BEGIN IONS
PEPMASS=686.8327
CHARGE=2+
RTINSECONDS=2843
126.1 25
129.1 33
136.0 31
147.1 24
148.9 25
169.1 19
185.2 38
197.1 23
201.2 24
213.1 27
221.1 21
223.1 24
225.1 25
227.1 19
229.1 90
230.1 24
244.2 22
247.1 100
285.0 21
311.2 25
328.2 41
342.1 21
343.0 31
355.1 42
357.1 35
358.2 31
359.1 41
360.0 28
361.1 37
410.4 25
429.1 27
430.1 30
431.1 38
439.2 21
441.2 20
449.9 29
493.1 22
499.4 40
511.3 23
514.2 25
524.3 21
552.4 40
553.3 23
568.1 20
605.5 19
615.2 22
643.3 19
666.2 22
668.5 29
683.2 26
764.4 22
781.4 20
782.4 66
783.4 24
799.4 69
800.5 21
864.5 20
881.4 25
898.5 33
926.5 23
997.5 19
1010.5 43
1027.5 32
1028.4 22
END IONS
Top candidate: NNEGDLGVVEVLD
How sure: 99%
Chemical formula: C57H93N15O24 | Calculated mass: 1371.6518 Da | Bonds covered: 6 of 12 | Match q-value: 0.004 | Source protein: Kelch repeat-containing protein (Ccel_1097, B8HZV6) | Observed mass: 1371.651 Da | Cleavage: one end was not made by the enzyme | Order not fixed by the main ion series: E3-L6, G7-V8, L12-D13
Peak assignments: 201.2 = a2+ | 229.1 = b2+ | 247.1 = y2+ | 643.3 = b6+ | 683.2 = b7-NH3+ | 781.4 = b8-H2O+ | 782.4 = b8-NH3+ | 783.4 = b8-NH3+ 13C | 799.4 = b8+ | 800.5 = b8+ 13C | 881.4 = b9-NH3+ | 898.5 = b9+ | 997.5 = y10-H2O+ | 1010.5 = b10-NH3+ | 1027.5 = b10+ | 1028.4 = b10+ 13C

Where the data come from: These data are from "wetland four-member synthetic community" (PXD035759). The sample: organism: Ruminiclostridium cellulolyticum + Desulfovibrio vulgaris + Methanospirillum hungatei + Methanosaeta concilii; strain: H10 + Hildenborough + JF-1 + GP6; material: cells (quad-culture cell pellet); medium: modified VM medium with 10 g/L cellulose. Proteins were subjected to digestion with trypsin. Precursors were fragmented using HCD; instrument: LTQ Orbitrap Elite. Low-resolution MS/MS; allow 0.5 m/z on fragment masses.